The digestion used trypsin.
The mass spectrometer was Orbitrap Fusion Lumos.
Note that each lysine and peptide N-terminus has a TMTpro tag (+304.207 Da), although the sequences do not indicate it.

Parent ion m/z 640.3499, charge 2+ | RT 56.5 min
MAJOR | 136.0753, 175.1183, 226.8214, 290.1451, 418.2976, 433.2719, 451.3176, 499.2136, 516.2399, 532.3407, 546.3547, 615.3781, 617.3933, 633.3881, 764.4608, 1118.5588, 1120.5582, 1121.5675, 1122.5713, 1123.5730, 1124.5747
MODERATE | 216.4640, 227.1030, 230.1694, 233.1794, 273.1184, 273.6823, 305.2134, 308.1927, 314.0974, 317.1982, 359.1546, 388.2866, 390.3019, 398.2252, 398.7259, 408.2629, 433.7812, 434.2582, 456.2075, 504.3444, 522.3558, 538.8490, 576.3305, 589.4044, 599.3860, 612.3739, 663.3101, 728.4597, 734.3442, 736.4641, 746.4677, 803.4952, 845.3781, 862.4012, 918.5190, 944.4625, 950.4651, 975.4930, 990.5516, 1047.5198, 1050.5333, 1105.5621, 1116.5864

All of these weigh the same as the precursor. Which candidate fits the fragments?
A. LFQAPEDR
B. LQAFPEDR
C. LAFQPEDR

B, i.e. LQAFPEDR. Matched b and y ions: 7 for A, 11 for B and 7 for C.

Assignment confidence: very strong
Fragment ions:
175.1183 y1
273.1184 y2-NH3
290.1451 y2
305.2134 tag ion
390.3019 a1
418.2976 b1
499.2136 y4-NH3
516.2399 y4
546.3547 b2
599.3860 b3-H2O
617.3933 b3
663.3101 y5
734.3442 y6
736.4641 a4
764.4608 b4
845.3781 y7-NH3
862.4012 y7
990.5516 b6